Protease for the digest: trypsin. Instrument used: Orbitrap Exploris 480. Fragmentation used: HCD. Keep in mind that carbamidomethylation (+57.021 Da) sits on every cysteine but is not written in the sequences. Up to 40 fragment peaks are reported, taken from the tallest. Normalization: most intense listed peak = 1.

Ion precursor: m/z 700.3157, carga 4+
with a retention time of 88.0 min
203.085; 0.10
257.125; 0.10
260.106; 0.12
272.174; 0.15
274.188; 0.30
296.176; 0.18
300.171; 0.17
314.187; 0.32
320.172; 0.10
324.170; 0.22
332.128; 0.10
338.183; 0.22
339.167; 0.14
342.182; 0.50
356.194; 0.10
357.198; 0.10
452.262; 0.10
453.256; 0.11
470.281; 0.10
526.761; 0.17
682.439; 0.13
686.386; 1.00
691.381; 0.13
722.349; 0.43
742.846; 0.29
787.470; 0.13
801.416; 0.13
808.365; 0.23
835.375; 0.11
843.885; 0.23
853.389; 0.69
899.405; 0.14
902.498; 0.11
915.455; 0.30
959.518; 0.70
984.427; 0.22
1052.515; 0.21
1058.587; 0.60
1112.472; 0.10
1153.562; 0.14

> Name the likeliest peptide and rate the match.
ISHPTGEMMQAMAEMTHNDPSVEVR
Estimated probability: 99%

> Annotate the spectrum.
203.085 (internal AM), 260.106 (internal MQ), 274.188 (y2), 320.172 (b3-H2O), 332.128 (internal MAE), 338.183 (b3), 526.761 (y9(2+)), 686.386 (y6), 722.349 (b7), 742.846 (y13(2+)), 801.416 (y7), 808.365 (y14(2+)), 835.375 (b8-H2O), 843.885 (y15(2+)), 853.389 (b8), 899.405 (y16-NH3(2+)), 915.455 (y8), 984.427 (b9), 1052.515 (y9), 1153.562 (y10)